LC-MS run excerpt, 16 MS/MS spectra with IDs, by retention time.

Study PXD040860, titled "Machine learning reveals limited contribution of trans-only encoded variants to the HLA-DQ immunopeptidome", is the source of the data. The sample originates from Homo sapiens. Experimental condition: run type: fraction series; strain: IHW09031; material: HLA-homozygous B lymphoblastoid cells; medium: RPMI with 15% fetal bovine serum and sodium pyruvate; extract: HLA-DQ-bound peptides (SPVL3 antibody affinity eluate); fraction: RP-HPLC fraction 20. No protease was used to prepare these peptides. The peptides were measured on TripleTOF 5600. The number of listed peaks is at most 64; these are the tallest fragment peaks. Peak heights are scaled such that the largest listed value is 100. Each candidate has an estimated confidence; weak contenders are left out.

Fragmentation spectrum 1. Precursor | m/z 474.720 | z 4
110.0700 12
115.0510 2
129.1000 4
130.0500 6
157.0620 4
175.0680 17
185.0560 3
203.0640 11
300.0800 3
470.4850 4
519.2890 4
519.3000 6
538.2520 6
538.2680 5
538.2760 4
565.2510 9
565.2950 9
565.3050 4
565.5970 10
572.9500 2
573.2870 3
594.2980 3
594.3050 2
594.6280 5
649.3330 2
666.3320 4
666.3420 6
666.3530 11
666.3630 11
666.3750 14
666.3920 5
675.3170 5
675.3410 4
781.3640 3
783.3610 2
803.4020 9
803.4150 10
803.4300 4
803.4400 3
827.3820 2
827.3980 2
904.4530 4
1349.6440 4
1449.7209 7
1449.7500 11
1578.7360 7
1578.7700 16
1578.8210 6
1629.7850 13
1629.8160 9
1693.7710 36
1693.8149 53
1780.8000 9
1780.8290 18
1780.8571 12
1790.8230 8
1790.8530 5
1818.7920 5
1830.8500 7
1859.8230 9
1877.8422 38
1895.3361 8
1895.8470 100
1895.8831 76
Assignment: DSDEERM(+15.99)ITHFERSK
Confidence: high, 99%
Formula: C77H122N24O30S
Intensity explained: 43%
Species: Homo sapiens
Order not shown by the fragments: E5-I8, E12-K15
Fragment matches: {"110.0700": "immonium H", "129.1000": "y1-H2O", "175.0680": "a2", "185.0560": "b2-H2O", "203.0640": "b2", "300.0800": "b3-H2O", "519.2890": "y4", "594.2980": "y14+++", "594.6280": "y14+++ iso1", "649.3330": "y5-NH3", "666.3530": "y5", "781.3640": "y12-NH3++", "803.4150": "y6", "904.4530": "y7", "1449.7209": "y11", "1578.7700": "y12", "1629.7850": "y13-CH4SO", "1693.8149": "y13", "1780.8290": "y14", "1895.8470": "precursor"}

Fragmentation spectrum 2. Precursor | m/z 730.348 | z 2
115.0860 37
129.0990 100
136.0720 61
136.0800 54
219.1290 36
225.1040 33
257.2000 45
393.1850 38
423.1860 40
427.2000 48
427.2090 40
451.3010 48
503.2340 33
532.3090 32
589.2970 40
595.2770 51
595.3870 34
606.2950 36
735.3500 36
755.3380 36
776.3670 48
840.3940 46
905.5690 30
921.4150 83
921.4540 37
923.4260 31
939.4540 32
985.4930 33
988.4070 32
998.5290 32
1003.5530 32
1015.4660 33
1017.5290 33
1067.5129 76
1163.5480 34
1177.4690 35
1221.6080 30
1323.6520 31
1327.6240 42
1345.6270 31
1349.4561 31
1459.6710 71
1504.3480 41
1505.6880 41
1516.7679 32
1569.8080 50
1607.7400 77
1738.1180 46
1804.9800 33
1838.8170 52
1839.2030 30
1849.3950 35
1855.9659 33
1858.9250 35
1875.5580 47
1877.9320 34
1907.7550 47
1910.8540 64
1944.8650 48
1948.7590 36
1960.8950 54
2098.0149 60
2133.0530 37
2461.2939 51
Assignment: TTHSPAGTSVQNM(+15.99)L
Confidence: fairly high, 90%
Formula: C59H98N18O23S
Intensity explained: 17%
Species: Homo sapiens
Order not shown by the fragments: T1-S4, P5-A6, G7-S9, N12-L14
Fragment matches: {"393.1850": "y3", "427.2000": "b4", "503.2340": "y4-H2O", "595.2770": "b6", "735.3500": "b8-H2O", "840.3940": "b9", "921.4540": "b10-H2O", "939.4540": "b10", "1015.4660": "y10-H2O", "1067.5129": "b11", "1163.5480": "b12-H2O"}

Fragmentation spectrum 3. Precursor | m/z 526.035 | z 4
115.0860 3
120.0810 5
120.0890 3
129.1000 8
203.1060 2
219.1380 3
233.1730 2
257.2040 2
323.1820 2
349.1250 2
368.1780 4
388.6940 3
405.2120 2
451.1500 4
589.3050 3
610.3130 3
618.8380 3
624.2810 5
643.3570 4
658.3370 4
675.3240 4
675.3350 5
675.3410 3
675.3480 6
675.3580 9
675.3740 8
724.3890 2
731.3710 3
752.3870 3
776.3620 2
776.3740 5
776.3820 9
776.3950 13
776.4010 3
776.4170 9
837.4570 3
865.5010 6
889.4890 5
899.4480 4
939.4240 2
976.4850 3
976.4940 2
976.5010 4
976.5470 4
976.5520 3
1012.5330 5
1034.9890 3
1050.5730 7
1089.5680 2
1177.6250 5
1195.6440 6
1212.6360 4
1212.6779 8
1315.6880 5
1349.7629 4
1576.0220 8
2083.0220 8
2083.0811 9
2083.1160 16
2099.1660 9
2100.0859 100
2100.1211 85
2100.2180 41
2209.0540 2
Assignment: KKENDHLFLSLTEQRKD
Confidence: high, 99%
Formula: C91H149N27O30
Intensity explained: 17%
Species: Homo sapiens
Order not shown by the fragments: E3-H6, E13-D17
Fragment matches: {"120.0810": "immonium F", "129.1000": "b2++", "257.2040": "b2", "368.1780": "b6-NH3++", "388.6940": "y6++", "610.3130": "y10-NH3++", "618.8380": "y10++", "658.3370": "y16+++", "675.3410": "y5", "675.3740": "y11++", "752.3870": "b6", "776.3950": "y6", "889.4890": "y7", "976.5010": "y8", "1012.5330": "b8", "1089.5680": "y9", "1195.6440": "b10-NH3", "1212.6360": "b10", "1349.7629": "y11"}

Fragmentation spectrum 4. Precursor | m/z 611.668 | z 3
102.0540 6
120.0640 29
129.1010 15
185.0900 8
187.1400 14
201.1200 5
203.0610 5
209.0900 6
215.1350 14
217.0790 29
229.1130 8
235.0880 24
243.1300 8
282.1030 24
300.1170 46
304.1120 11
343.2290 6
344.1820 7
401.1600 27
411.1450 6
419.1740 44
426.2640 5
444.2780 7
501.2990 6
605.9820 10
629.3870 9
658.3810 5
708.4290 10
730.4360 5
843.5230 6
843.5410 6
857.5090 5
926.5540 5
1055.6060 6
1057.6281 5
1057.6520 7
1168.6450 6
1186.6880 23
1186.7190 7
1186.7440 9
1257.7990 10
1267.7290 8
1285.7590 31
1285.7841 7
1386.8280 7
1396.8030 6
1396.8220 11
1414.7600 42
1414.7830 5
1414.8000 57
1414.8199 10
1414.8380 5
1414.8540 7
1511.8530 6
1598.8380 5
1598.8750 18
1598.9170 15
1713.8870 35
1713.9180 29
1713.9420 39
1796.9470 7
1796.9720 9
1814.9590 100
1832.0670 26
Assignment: KTLTGKTITLEVEPSDT
Confidence: high, 99%
Formula: C79H137N19O30
Intensity explained: 41%
Order not shown by the fragments: K1-L3, T9-L10
Fragment matches: {"102.0540": "y1-H2O", "120.0640": "y1", "217.0790": "y2-H2O", "235.0880": "y2", "282.1030": "internal PSD-H2O", "300.1170": "internal PSD", "304.1120": "y3-H2O", "343.2290": "b3", "344.1820": "internal TLE", "401.1600": "y4-H2O", "419.1740": "y4", "426.2640": "b4-H2O", "444.2780": "b4", "501.2990": "b5", "605.9820": "precursor-NH3+++", "629.3870": "b6", "730.4360": "b7", "843.5230": "b8", "926.5540": "b9-H2O", "1057.6520": "b10", "1186.7190": "b11", "1267.7290": "b12-H2O", "1285.7841": "b12", "1396.8030": "b13-H2O", "1414.8199": "b13", "1511.8530": "b14", "1598.9170": "b15", "1713.9180": "b16"}

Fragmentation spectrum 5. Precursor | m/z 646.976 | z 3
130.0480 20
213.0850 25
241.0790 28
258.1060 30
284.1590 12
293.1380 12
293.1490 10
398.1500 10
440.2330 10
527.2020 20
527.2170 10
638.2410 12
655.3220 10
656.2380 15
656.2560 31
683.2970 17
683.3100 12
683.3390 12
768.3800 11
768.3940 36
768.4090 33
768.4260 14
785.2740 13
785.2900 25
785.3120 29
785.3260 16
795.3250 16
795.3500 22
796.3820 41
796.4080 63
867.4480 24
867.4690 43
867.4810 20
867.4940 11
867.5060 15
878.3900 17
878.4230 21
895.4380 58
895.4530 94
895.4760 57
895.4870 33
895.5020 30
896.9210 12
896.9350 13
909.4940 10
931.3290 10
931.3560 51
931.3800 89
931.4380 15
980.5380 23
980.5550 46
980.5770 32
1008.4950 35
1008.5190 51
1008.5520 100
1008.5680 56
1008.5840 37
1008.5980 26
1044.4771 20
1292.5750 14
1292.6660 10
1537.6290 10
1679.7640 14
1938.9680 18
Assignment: GPERDQLVIPDGQEEEQ
Confidence: fairly high, 90%
Formula: C80H127N23O33
Intensity explained: 35%
Species: Homo sapiens
Order not shown by the fragments: G1-R4, D5-Q6, P10-E16
Fragment matches: {"130.0480": "y1-NH3", "258.1060": "y2-H2O", "440.2330": "b4", "527.2020": "internal PDGQE", "655.3220": "a6", "656.2560": "internal PDGQEE", "683.3100": "b6", "768.3940": "a7", "796.3820": "b7", "867.4690": "a8", "878.4230": "b8-NH3", "895.4530": "b8", "896.9210": "b16++", "931.3560": "y8", "980.5550": "a9", "1008.5520": "b9", "1044.4771": "y9"}

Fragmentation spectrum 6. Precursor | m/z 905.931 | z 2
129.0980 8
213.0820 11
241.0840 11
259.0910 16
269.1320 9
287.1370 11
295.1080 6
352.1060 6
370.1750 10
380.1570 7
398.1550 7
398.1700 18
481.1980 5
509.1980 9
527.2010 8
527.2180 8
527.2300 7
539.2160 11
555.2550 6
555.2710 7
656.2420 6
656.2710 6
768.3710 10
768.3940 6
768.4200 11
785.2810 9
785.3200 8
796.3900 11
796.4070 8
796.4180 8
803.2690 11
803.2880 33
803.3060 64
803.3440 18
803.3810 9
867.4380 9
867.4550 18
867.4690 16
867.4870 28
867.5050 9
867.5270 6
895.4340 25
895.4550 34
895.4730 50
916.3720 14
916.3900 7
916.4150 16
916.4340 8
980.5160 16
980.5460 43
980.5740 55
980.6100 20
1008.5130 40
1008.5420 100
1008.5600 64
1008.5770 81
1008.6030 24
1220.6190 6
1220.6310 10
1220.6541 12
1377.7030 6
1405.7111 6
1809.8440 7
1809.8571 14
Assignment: GPERDQLVIPDGQEEE
Confidence: fairly high, 90%
Formula: C75H119N21O31
Intensity explained: 32%
Species: Homo sapiens
Order not shown by the fragments: G1-D5, Q6-L7, P10-D11, G12-Q13
Fragment matches: {"259.0910": "y2-H2O", "398.1700": "internal PDGQ", "527.2180": "internal PDGQE", "555.2550": "b5", "768.3940": "a7", "785.2810": "y7-H2O", "796.3900": "b7", "803.3060": "y7", "867.4690": "a8", "895.4550": "b8", "916.3900": "y8", "980.5460": "a9", "1008.5420": "b9", "1220.6310": "b11", "1377.7030": "a13", "1405.7111": "b13"}

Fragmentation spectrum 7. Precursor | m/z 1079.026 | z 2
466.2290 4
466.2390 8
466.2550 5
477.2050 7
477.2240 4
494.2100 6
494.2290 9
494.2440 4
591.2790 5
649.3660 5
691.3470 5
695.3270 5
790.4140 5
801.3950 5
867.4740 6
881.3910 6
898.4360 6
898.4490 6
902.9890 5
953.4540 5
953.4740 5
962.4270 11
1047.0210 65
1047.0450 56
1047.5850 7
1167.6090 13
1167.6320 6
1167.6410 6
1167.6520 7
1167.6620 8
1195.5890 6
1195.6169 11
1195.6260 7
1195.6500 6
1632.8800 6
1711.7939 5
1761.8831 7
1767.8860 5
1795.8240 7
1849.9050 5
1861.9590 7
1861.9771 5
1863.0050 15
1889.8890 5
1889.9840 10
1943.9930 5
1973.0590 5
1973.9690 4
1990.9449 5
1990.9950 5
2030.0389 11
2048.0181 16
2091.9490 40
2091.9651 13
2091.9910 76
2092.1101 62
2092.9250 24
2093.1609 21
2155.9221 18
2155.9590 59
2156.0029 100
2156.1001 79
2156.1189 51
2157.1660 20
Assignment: (-17.03)-QPREPQVYTLPPSREEM(+15.99)T
Confidence: fairly high, 90%
Formula: C93H145N25O32S
Intensity explained: 15%
Order not shown by the fragments: Q1-E4, Q6-L10, P11-R14, E16-T18
Fragment matches: {"466.2390": "a4", "477.2050": "b4-NH3", "494.2290": "b4", "591.2790": "b5", "801.3950": "b7-NH3", "898.4360": "y8-CH4SO", "962.4270": "y8", "1047.0210": "precursor-CH4SO++", "1167.6090": "a10", "1195.6169": "b10", "1632.8800": "b14", "1761.8831": "b15", "1973.9690": "b17-CH4SO"}

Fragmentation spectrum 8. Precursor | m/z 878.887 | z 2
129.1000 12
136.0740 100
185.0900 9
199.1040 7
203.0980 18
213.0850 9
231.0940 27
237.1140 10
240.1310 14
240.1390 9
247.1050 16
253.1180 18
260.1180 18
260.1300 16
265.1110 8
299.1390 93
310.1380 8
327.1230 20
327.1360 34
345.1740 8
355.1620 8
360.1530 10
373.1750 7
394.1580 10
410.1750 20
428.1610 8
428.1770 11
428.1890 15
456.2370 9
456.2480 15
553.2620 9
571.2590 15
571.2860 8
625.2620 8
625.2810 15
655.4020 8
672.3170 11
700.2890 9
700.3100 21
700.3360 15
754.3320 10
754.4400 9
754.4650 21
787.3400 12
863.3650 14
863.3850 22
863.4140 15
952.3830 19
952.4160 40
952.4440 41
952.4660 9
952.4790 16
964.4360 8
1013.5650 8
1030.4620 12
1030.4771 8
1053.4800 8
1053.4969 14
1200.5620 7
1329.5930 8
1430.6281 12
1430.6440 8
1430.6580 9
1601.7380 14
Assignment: YYTEFTPTEKDEYA
Confidence: high, 99%
Formula: C81H109N15O29
Intensity explained: 45%
Species: Homo sapiens
Order not shown by the fragments: K10-E12, Y13-A14
Fragment matches: {"136.0740": "immonium Y", "253.1180": "y2", "299.1390": "a2", "327.1360": "b2", "355.1620": "internal EKD-H2O", "373.1750": "internal EKD", "394.1580": "internal YTE", "410.1750": "b3-H2O", "428.1770": "b3", "428.1890": "y7++", "456.2480": "internal PTEK", "625.2810": "y5", "700.3100": "internal PTEKDE", "754.3320": "y6", "787.3400": "b6-H2O", "952.4160": "y8", "1053.4800": "y9", "1200.5620": "y10", "1329.5930": "y11", "1430.6281": "y12"}

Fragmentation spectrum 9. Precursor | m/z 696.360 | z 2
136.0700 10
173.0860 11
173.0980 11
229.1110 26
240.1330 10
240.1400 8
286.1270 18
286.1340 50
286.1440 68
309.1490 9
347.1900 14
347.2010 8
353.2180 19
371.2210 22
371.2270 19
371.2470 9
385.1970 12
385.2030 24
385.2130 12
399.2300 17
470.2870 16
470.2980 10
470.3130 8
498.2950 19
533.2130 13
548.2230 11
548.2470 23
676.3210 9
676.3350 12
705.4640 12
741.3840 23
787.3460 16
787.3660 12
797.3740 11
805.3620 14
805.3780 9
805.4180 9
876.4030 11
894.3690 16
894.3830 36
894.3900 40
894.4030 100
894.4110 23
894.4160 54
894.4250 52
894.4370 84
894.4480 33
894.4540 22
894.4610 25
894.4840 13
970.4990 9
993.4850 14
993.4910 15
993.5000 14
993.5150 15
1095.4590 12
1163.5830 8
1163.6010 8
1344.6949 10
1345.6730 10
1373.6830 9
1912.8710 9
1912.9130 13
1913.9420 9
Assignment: LDGLVPSYAEKEA
Confidence: high, 99%
Formula: C62H98N14O22
Intensity explained: 21%
Species: Homo sapiens
Order not shown by the fragments: L1-D2, S7-E10, K11-A13
Fragment matches: {"229.1110": "b2", "286.1440": "b3", "347.1900": "y3", "371.2270": "a4", "399.2300": "b4", "470.2980": "a5", "498.2950": "b5", "797.3740": "y7", "876.4030": "y8-H2O", "894.4160": "y8", "993.4910": "y9", "1163.6010": "y11"}

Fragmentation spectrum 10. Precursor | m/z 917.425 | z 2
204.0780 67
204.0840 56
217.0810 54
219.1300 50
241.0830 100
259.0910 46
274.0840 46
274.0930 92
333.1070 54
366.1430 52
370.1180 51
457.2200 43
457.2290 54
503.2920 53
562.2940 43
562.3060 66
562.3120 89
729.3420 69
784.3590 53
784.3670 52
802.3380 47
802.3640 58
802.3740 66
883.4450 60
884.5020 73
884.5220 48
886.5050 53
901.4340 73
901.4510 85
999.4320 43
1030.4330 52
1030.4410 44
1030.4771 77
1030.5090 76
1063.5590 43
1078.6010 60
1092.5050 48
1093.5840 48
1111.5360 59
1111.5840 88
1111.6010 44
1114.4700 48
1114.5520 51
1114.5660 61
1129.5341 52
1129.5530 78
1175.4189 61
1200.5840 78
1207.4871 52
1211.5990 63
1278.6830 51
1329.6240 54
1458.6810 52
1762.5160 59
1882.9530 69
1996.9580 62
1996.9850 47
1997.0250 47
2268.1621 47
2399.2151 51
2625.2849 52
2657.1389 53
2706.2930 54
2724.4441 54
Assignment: ADGSEDKVVEVAEEEEV
Confidence: fairly high, 90%
Formula: C75H120N18O35
Intensity explained: 16%
Species: Homo sapiens
Order not shown by the fragments: A1-V8, E15-V17
Fragment matches: {"784.3590": "b8-H2O", "802.3640": "b8", "901.4340": "b9", "1030.4771": "b10", "1111.5360": "b11-H2O", "1129.5530": "b11", "1200.5840": "b12", "1329.6240": "b13", "1458.6810": "b14"}

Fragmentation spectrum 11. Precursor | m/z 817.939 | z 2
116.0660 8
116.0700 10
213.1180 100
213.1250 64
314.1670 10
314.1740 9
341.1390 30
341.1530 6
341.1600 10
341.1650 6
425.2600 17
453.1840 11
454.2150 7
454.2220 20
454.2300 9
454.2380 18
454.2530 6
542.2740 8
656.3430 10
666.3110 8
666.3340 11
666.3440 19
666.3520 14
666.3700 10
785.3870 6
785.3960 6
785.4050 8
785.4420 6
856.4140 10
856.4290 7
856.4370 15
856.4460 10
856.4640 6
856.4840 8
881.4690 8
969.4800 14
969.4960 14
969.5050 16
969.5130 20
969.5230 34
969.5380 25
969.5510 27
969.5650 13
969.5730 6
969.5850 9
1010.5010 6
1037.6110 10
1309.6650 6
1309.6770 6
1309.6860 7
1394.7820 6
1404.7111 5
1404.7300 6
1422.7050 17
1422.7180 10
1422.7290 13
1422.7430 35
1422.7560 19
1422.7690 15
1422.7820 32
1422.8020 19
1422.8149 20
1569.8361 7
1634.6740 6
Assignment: IAEVEKDAIPENLPP
Confidence: high, 99%
Formula: C73H119N17O25
Intensity explained: 27%
Species: Bos taurus
Order not shown by the fragments: I1-E3, V4-E5, K6-D7, P10-N12
Fragment matches: {"116.0700": "y1", "213.1250": "y2", "314.1740": "b3", "341.1390": "internal PEN", "454.2300": "internal IPEN", "542.2740": "b5", "666.3440": "y6", "785.4050": "b7", "856.4370": "b8", "969.5230": "b9", "1309.6650": "b12", "1404.7300": "b13-H2O", "1422.7430": "b13"}

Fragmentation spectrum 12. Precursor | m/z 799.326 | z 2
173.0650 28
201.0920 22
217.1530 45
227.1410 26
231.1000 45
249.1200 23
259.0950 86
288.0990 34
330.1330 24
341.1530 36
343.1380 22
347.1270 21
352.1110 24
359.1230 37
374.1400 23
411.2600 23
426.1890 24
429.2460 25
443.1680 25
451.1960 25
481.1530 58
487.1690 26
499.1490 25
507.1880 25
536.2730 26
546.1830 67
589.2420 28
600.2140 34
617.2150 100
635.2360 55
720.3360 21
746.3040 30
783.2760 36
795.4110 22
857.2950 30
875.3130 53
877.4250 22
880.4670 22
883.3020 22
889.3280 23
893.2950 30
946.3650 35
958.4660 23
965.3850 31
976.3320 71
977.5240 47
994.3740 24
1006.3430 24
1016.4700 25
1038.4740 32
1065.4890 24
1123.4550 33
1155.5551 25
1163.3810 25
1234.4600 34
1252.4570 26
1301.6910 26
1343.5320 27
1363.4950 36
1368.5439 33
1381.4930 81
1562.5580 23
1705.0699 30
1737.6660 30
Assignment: EFDDGAEETEEEVV
Confidence: fairly high, 90%
Formula: C66H96N14O32
Intensity explained: 36%
Species: Homo sapiens
Order not shown by the fragments: E1-D4, G5-A6
Fragment matches: {"217.1530": "y2", "249.1200": "a2", "330.1330": "internal AEE", "359.1230": "internal DDGA", "374.1400": "b3-H2O", "507.1880": "b4", "546.1830": "b5-H2O", "617.2150": "b6-H2O", "635.2360": "b6", "875.3130": "b8-H2O", "893.2950": "b8", "976.3320": "b9-H2O", "994.3740": "b9", "1016.4700": "y9-H2O", "1234.4600": "b11-H2O", "1252.4570": "b11", "1363.4950": "b12-H2O", "1381.4930": "b12"}

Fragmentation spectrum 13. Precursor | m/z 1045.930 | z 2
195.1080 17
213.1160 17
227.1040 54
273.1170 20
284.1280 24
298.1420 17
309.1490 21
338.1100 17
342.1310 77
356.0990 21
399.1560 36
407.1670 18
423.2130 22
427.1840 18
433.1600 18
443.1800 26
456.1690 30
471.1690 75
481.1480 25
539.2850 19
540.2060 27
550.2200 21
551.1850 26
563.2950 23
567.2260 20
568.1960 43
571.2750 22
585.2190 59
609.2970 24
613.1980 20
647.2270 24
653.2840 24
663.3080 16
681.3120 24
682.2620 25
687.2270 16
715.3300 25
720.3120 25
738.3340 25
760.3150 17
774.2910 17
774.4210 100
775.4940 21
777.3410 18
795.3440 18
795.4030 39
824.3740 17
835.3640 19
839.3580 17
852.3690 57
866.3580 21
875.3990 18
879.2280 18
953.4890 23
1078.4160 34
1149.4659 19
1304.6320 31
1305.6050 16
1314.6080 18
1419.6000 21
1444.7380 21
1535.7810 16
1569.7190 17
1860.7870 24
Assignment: NPEDEPLGPEDEDSFSNAE
Confidence: fairly high, 90%
Formula: C86H123N21O40
Intensity explained: 13%
Species: Homo sapiens
Order not shown by the fragments: N1-D4, P9-E19
Fragment matches: {"456.1690": "b4", "585.2190": "b5", "682.2620": "b6", "777.3410": "b7-H2O", "795.3440": "b7", "824.3740": "a8", "852.3690": "b8"}

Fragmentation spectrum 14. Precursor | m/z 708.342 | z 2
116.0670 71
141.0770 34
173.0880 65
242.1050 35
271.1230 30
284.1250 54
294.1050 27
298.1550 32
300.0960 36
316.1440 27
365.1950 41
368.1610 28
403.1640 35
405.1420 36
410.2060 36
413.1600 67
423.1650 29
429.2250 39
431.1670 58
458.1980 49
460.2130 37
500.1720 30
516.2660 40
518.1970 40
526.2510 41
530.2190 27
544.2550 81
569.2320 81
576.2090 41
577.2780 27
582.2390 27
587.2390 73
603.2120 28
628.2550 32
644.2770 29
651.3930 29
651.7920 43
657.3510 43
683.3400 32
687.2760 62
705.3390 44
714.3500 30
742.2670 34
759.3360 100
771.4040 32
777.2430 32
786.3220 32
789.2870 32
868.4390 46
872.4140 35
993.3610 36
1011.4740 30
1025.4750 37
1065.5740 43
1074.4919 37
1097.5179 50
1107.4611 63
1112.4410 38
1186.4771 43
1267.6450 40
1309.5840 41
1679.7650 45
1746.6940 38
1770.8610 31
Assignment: IDDSLIGGNASAEGP
Confidence: high, 99%
Formula: C58H94N16O25
Intensity explained: 36%
Species: Homo sapiens
Order not shown by the fragments: I1-S4, N9-A10, S11-E13
Fragment matches: {"116.0670": "y1", "173.0880": "y2", "284.1250": "y3-H2O", "316.1440": "a3", "413.1600": "b4-H2O", "431.1670": "b4", "460.2130": "y5", "516.2660": "a5", "526.2510": "b5-H2O", "544.2550": "b5", "628.2550": "y7-NH3", "657.3510": "b6", "714.3500": "b7", "759.3360": "y9", "771.4040": "b8", "868.4390": "b9-NH3", "872.4140": "y10", "1025.4750": "b11-H2O", "1097.5179": "b12-NH3"}

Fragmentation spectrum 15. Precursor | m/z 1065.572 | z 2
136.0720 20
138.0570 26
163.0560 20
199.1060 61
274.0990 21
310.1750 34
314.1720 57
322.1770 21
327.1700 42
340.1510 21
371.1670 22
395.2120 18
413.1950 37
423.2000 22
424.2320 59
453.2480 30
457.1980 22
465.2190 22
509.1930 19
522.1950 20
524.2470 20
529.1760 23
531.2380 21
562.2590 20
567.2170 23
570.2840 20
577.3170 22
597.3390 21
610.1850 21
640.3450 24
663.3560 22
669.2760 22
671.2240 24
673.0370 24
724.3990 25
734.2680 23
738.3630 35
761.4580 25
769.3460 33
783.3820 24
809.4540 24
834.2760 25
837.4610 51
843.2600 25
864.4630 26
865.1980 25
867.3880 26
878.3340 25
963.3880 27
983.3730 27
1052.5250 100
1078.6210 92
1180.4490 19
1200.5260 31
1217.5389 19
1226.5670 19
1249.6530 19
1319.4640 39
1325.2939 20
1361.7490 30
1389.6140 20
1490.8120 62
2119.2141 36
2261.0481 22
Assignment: LPGSSQPAVLQPSVEPTQPTP
Confidence: fairly high, 90%
Formula: C94H152N24O32
Intensity explained: 37%
Species: Homo sapiens
Order not shown by the fragments: L1-Q6, P7-A8, L10-Q11, P12-V14, P16-Q18, P19-P21
Fragment matches: {"199.1060": "y2-H2O", "314.1720": "y3", "327.1700": "internal PTQ", "424.2320": "b5-H2O", "570.2840": "b6", "640.3450": "y6", "738.3630": "b8", "769.3460": "y7", "809.4540": "a9", "837.4610": "b9", "1052.5250": "y10", "1078.6210": "b11", "1361.7490": "b14", "1490.8120": "b15"}

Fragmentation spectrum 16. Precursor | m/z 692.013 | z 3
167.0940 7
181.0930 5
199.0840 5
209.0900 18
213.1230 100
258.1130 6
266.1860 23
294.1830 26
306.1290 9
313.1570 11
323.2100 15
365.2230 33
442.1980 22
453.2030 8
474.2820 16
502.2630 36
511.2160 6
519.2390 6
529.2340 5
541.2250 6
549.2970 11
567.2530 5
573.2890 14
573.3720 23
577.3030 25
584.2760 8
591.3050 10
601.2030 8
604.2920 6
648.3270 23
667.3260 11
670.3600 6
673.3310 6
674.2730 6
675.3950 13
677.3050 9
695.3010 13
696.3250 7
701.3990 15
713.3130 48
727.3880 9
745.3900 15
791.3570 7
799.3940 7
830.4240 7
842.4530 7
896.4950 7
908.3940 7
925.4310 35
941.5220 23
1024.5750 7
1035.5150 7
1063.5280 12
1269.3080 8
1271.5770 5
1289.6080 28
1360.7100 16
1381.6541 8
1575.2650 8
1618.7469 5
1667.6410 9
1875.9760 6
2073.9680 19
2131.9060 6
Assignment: (-17.03)-QPPPVAPEPGPVPSSPSQEPP
Confidence: fairly high, 90%
Formula: C94H140N22O31
Intensity explained: 35%
Species: Homo sapiens
Order not shown by the fragments: Q1-P2, P3-V5, P9-V12, P13-E19
Fragment matches: {"181.0930": "a2", "209.0900": "b2", "213.1230": "y2", "294.1830": "internal PPV", "442.1980": "internal PSQE", "453.2030": "y4-NH3", "502.2630": "b5", "573.2890": "b6", "577.3030": "internal PEPGPV", "591.3050": "internal PPVAPE", "670.3600": "b7", "799.3940": "b8", "908.3940": "y9-NH3", "925.4310": "y9"}